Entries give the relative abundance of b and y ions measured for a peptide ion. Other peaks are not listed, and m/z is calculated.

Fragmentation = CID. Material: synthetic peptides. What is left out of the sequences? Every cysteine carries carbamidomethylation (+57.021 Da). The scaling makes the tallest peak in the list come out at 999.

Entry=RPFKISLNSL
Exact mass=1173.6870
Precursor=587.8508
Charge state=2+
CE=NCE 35
m/z	Rel. Int.	Ion
219.134	152	y2
254.161	356	b2
321.708	17	b5 2+
333.177	186	y3
365.224	68	b6 2+
401.230	305	b3
421.766	102	b7 2+
446.261	68	y4
461.274	305	y8 2+
478.787	440	b8 2+
509.800	34	y9 2+
522.303	898	b9 2+
529.325	423	b4
533.293	135	y5
642.409	999	b5
646.377	85	y6
729.441	322	b6
774.472	85	y7
842.525	880	b7
921.540	119	y8
956.568	254	b8
1018.593	220	y9
1043.600	34	b9

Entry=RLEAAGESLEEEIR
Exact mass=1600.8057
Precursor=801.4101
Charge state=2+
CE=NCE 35
m/z	Rel. Int.	Ion
270.192	83	b2
288.203	333	y2
399.235	300	b3
407.706	33	b8 2+
417.246	300	y3
438.227	33	y7 2+
470.272	83	b4
528.770	117	b10 2+
531.259	33	y9 2+
541.309	200	b5
546.288	549	y4
566.778	50	y10 2+
593.291	50	b11 2+
598.331	166	b6
602.296	50	y11 2+
657.812	83	b12 2+
666.818	83	y12 2+
675.331	117	y5
714.354	100	b13 2+
723.360	83	y13 2+
727.373	782	b7
788.415	216	y6
814.405	133	b8
875.447	666	y7
927.489	316	b9
1004.490	83	y8
1056.532	782	b10
1061.511	316	y9
1132.548	216	y10
1185.575	516	b11
1203.585	599	y11
1314.617	999	b12
1332.628	166	y12
1427.701	366	b13
1445.712	250	y13

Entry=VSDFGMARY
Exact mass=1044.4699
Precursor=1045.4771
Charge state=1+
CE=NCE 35
m/z	Rel. Int.	Ion
597.281	10	y5
637.265	10	b6
708.302	10	b7
744.350	999	y6
859.377	40	y7
864.403	130	b8
946.409	10	y8

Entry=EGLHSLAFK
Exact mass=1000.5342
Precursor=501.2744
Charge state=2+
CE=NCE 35
m/z	Rel. Int.	Ion
351.700	333	y6 2+
437.214	999	b4
565.334	999	y5
702.393	666	y6

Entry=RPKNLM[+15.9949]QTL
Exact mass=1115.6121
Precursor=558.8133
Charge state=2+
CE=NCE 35
m/z	Rel. Int.	Ion
233.150	140	y2
254.161	819	b2
361.208	100	y3
378.713	40	b6 2+
382.256	220	b3
442.742	360	b7 2+
493.266	999	b8 2+
496.299	160	b4
508.244	120	y4
609.383	280	b5
621.328	40	y5
735.371	40	y6
756.419	480	b6
863.466	480	y7
884.477	280	b7
960.518	80	y8

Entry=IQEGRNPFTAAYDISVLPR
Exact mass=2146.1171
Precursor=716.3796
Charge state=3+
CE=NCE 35
m/z	Rel. Int.	Ion
242.150	20	b2
272.172	310	y2
349.683	20	b6 2+
371.193	10	b3
385.256	529	y3
471.743	40	b8 2+
481.769	20	y8 2+
484.324	330	y4
522.267	80	b9 2+
552.806	30	y10 2+
557.786	150	b10 2+
571.356	639	y5
584.315	250	b5
593.304	539	b11 2+
603.330	40	y11 2+
674.836	420	b12 2+
676.864	20	y12 2+
684.440	300	y6
698.358	240	b6
725.390	10	y13 2+
732.349	420	b13 2+
782.412	10	y14 2+
788.891	549	b14 2+
795.411	10	b7
799.467	430	y7
832.407	360	b15 2+
860.462	30	y15 2+
881.942	629	b16 2+
888.973	40	y16 2+
938.484	999	b17 2+
942.479	50	b8
953.495	210	y17 2+
962.531	470	y8
987.010	20	b18 2+
1017.524	10	y18 2+
1033.568	140	y9
1043.527	40	b9
1104.605	80	y10
1114.564	20	b10
1185.601	40	b11
1205.652	50	y11

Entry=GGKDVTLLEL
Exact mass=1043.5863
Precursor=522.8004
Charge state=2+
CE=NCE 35
m/z	Rel. Int.	Ion
229.124	10	b5 2+
243.145	380	b3
261.145	150	y2
374.229	160	y3
392.732	70	b8 2+
457.241	999	b5
465.779	40	y8 2+
487.313	80	y4
494.290	230	y9 2+
558.288	100	b6
588.360	120	y5
671.372	270	b7
784.456	579	b8
802.456	20	y7
913.499	310	b9

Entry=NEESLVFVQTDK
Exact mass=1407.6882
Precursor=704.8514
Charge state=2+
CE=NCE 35
m/z	Rel. Int.	Ion
244.093	210	b2
373.135	250	b3
518.787	10	y9 2+
573.251	10	b5
583.309	200	y10 2+
647.830	120	y11 2+
672.320	440	b6
737.383	999	y6
1036.567	739	y9
1147.563	50	b10
1165.610	659	y10
1262.590	190	b11

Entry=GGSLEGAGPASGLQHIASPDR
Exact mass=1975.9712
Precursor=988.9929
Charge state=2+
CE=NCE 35
m/z	Rel. Int.	Ion
387.199	280	y3
444.209	30	b5
474.231	440	y4
501.230	20	b6
545.268	649	y5
547.291	20	y10 2+
572.267	50	b7
590.807	20	y11 2+
629.289	50	b8
658.352	370	y6
674.852	110	y13 2+
703.363	330	y14 2+
726.342	20	b9
738.881	180	y15 2+
767.392	999	y16 2+
795.411	689	y7
797.379	90	b10
831.913	210	y17 2+
884.411	70	b11
888.455	220	y18 2+
901.937	20	b20 2+
923.469	400	y8
931.971	170	y19 2+
941.432	20	b12
960.482	40	y20 2+
1036.553	200	y9
1054.516	40	b13
1093.575	599	y10
1180.607	519	y11
1182.575	140	b14
1251.644	60	y12
1319.634	300	b15
1348.697	879	y13
1405.718	979	y14
1432.718	589	b16
1476.755	120	y15
1503.755	500	b17
1533.777	290	y16
1590.787	290	b18
1662.819	70	y17
1802.867	210	b20

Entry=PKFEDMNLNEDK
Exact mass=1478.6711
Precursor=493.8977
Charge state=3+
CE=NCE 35
m/z	Rel. Int.	Ion
147.113	20	y1
226.155	70	b2
253.116	30	y4 2+
262.140	290	y2
309.150	230	b5 2+
366.680	160	y6 2+
373.223	110	b3
374.670	270	b6 2+
391.182	140	y3
431.692	320	b7 2+
488.234	999	b8 2+
502.266	60	b4
505.225	999	y4
545.255	70	b9 2+
554.235	30	y9 2+
609.777	310	b10 2+
617.293	210	b5
618.309	719	y5
627.769	170	y10 2+
667.290	310	b11 2+
691.816	60	y11 2+
732.352	579	y6
748.333	160	b6
862.376	150	b7
863.393	110	y7
975.460	30	b8
978.420	20	y8

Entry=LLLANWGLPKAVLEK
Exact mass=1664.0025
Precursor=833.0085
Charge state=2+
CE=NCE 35
m/z	Rel. Int.	Ion
276.155	40	y2
340.259	80	b3
389.239	150	y3
411.297	40	b4
449.292	20	y8 2+
488.308	70	y4
525.340	80	b5
553.840	50	b10 2+
559.345	90	y5
570.842	50	y10 2+
589.358	10	b11 2+
627.864	110	y11 2+
638.892	210	b12 2+
663.382	430	y12 2+
687.440	40	y6
695.434	100	b13 2+
711.419	210	b6
719.924	819	y13 2+
759.956	40	b14 2+
768.440	120	b7
776.466	140	y14 2+
784.493	999	y7
881.524	120	b8
897.577	170	y8
954.598	939	y9
1106.672	20	b10
1140.678	400	y10
1177.709	70	b11
1254.720	350	y11
1276.778	210	b12
1325.758	140	y12
1389.862	110	b13
1438.842	50	y13
1518.904	110	b14

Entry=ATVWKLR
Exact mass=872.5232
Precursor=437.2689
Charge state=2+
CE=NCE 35
m/z	Rel. Int.	Ion
173.092	103	b2
175.119	86	y1
272.160	17	b3
288.203	207	y2
301.692	86	y4 2+
351.227	896	y5 2+
401.750	310	y6 2+
416.298	379	y3
458.240	69	b4
586.335	17	b5
602.377	999	y4
699.419	69	b6
701.446	362	y5

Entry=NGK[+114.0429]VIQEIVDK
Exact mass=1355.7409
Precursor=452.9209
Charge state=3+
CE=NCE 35
m/z	Rel. Int.	Ion
147.113	130	y1
172.072	50	b2
207.608	20	b3 2+
237.650	40	y4 2+
257.143	70	b4 2+
262.140	180	y2
302.171	30	y5 2+
313.685	320	b5 2+
361.208	440	y3
366.200	480	y6 2+
377.714	450	b6 2+
414.210	270	b3
422.742	500	y7 2+
442.235	210	b7 2+
472.277	130	y8 2+
474.292	410	y4
498.777	170	b8 2+
513.278	260	b4
548.311	80	b9 2+
593.346	350	y9 2+
603.335	999	y5
605.825	90	b10 2+
621.856	749	y10 2+
626.362	220	b5
731.393	539	y6
754.421	50	b6
844.477	60	y7
883.463	40	b7

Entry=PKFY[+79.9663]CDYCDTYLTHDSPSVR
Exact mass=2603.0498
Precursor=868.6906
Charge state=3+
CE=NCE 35
m/z	Rel. Int.	Ion
274.187	10	y2
308.630	10	b4 2+
361.219	30	y3
373.223	70	b3
388.646	20	b5 2+
399.199	170	y7 2+
446.159	10	b6 2+
449.723	130	y8 2+
458.272	200	y4
506.265	120	y9 2+
527.691	60	b7 2+
545.304	799	y5
587.796	150	y10 2+
607.706	30	b8 2+
616.253	70	b4
638.320	609	y11 2+
660.331	480	y6
665.219	150	b9 2+
695.833	40	y12 2+
715.743	270	b10 2+
776.284	300	b5
797.390	659	y7
853.817	360	b12 2+
857.380	839	y14 2+
891.311	230	b6
898.438	819	y8
904.341	50	b13 2+
914.894	60	y15 2+
972.870	120	b14 2+
994.909	80	y16 2+
1011.522	340	y9
1030.384	999	b15 2+
1054.374	140	b7
1073.900	90	b16 2+
1116.424	350	y17 2+
1122.426	60	b17 2+
1165.942	20	b18 2+
1174.585	120	y10
1189.958	659	y18 2+
1214.405	80	b8
1215.476	200	b19 2+
1254.006	10	y19 2+
1275.633	90	y11
1329.432	240	b9
1390.660	40	y12
1430.479	50	b10
1593.543	60	b11
1706.627	40	b12
1807.674	60	b13